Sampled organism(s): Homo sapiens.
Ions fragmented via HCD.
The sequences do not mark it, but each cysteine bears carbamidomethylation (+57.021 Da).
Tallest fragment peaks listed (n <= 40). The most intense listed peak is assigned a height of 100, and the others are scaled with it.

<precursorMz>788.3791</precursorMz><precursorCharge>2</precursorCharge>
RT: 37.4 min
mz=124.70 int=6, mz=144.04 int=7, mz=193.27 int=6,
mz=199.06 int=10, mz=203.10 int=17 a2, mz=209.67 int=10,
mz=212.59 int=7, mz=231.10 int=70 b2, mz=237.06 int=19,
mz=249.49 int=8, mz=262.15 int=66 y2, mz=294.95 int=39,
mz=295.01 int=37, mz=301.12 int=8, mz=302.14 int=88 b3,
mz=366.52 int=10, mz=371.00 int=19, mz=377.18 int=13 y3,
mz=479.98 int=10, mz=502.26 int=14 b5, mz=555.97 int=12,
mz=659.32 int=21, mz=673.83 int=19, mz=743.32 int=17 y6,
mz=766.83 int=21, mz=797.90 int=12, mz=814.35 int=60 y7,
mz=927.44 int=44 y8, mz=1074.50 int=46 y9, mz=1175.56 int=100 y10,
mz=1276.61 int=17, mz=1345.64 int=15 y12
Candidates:
#1 TEAVTFLANHDDSR [0.99]
PTMs: none
Elemental formula: C66H102N20O25
Backbone bonds with an ion: 9 of 13
From protein: Polymerase delta-interacting protein 2 (POLDIP2, Q9Y2S7)
Organism: Homo sapiens
Order not fixed by the main ion series: T1-E2, N9-D11, S13-R14